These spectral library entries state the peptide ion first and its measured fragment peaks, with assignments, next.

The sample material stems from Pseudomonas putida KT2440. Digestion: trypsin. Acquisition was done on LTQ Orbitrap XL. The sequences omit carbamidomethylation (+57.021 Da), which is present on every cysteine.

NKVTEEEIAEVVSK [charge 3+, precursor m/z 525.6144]
(129.102,167) (y1-H2O)
(131.081,29)
(147.113,94) (y1)
(159.092,52)
(201.086,193) (int. AE)
(226.117,24) (b2-NH3)
(234.145,448) (y2)
(241.082,62)
(243.145,65) (b2)
(272.177,246)
(300.153,212) (int. AEV)
(333.212,252) (y3)
(342.213,88) (b3)
(432.281,249) (y4)
(443.264,25) (b4)
(561.322,325) (y5)
(572.305,106) (b5)
(593.368,95)
(632.361,999) (y6)
(701.343,159) (b6)
(745.442,260) (y7)
(751.375,405)
(763.461,23)
(812.384,23) (b7-H2O)
(830.388,538) (b7)
(874.484,23) (y8)
P(correct): 0.99

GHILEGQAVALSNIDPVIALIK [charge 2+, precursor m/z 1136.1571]
(195.087,617) (b2)
(308.172,999) (b3)
(396.225,192)
(412.259,214)
(421.253,206) (b4)
(444.318,89) (y4)
(509.303,89)
(550.299,361) (b5)
(735.378,211) (b7)
(753.524,738) (y7)
(806.414,424) (b8)
(894.506,250)
(905.484,858) (b9)
(976.516,225) (b10)
(1079.627,401)
(1089.614,240) (b11)
(1163.057,202)
(1182.708,377) (y11)
(1313.689,201)
(1361.192,206)
(1366.828,740) (y13)
(1389.698,212)
(1390.195,968)
(1465.908,203) (y14)
(1536.928,92) (y15)
(1722.019,108) (y17)
P(correct): 0.99

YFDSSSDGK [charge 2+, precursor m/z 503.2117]
(70.066,20)
(74.061,49)
(84.081,89) (imm K-NH3)
(86.097,155)
(112.087,21)
(120.081,213) (imm F)
(129.102,290) (y1-H2O)
(136.076,999) (imm Y)
(147.112,46) (y1)
(175.119,214)
(185.165,20)
(204.134,118) (y2)
(283.144,498) (a2)
(394.731,852)
(452.747,43)
(480.754,94)
(580.255,85) (y6)
(695.282,351) (y7)
(842.346,121) (y8)
P(correct): 0.99

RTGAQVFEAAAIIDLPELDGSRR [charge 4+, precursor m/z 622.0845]
(175.119,57) (y1)
(277.118,132) (int. FE)
(445.226,56) (b8(2+))
(465.241,57) (y8(2+))
(475.272,208) (y4)
(480.749,123) (b9(2+))
(514.274,486) (b5)
(521.785,937) (y9(2+))
(579.298,325) (y10(2+))
(585.344,226) (a6)
(613.342,999) (b6)
(635.839,630) (y11(2+))
(687.410,125)
(692.384,577) (y12(2+))
(727.899,604) (y13(2+))
(760.402,132) (b7)
(763.417,394) (y14(2+))
(798.936,576) (y15(2+))
(829.508,390)
(863.457,231) (y16(2+))
(889.445,214) (b8)
P(correct): 0.99